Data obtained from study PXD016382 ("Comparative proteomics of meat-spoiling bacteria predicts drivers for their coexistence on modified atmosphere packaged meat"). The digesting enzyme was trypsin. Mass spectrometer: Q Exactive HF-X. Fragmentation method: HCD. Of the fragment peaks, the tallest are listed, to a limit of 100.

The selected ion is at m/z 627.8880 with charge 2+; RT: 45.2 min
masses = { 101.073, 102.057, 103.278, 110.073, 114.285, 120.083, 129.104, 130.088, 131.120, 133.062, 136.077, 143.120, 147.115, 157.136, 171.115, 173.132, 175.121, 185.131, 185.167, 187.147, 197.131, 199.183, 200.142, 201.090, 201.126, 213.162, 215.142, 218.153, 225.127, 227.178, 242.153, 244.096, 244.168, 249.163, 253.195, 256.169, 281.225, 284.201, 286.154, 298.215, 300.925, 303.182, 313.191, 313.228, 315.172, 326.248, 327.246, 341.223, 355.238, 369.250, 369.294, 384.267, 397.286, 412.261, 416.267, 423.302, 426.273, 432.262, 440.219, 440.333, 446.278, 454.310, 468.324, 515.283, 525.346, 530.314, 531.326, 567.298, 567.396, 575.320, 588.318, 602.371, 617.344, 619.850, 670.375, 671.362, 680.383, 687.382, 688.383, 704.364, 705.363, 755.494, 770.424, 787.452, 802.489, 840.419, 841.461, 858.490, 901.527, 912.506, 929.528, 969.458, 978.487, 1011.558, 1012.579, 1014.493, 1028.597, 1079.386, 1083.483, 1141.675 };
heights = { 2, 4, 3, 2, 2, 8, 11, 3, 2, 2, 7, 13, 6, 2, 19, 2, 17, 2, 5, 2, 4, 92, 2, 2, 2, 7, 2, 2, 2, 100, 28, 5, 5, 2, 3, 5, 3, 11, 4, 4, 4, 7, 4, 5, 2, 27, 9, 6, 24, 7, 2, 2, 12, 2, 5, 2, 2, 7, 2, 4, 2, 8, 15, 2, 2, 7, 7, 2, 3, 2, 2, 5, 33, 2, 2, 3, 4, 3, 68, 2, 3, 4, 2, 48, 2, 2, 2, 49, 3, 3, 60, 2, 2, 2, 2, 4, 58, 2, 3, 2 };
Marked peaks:
immonium Q 101.073
int. VA-CO 143.120
int. VA 171.115
y1 175.121
int. IV-CO 185.167
a2 199.183
int. IV 213.162
b2 227.178
int. IQ 242.153
int. IVA 284.201
y2-NH3 286.154
y2 303.182
int. AAVA 313.191
int. SNI 315.172
b3 326.248
int. VAAV 341.223
int. IVAA 355.238
a4 369.294
b4 397.286
y3 416.267
b5 468.324
y4 530.314
b6 567.396
y5 617.344
y6-H2O 670.375
y6-NH3 671.362
y6 688.383
y7-NH3 770.424
y7 787.452
y8-NH3 841.461
y8 858.490
y9-NH3 912.506
y9 929.528
y10 1028.597
y11 1141.675
Best match: IIVAAVASNIQR
How sure: 99%
Also possible: -
Modified residues: none | Chemical formula: C55H99N17O16 | Theoretical neutral mass: 1253.7456 Da | Share of listed intensity explained: 78% | Neutral mass: 1253.761 Da | Stretches of unproven order: none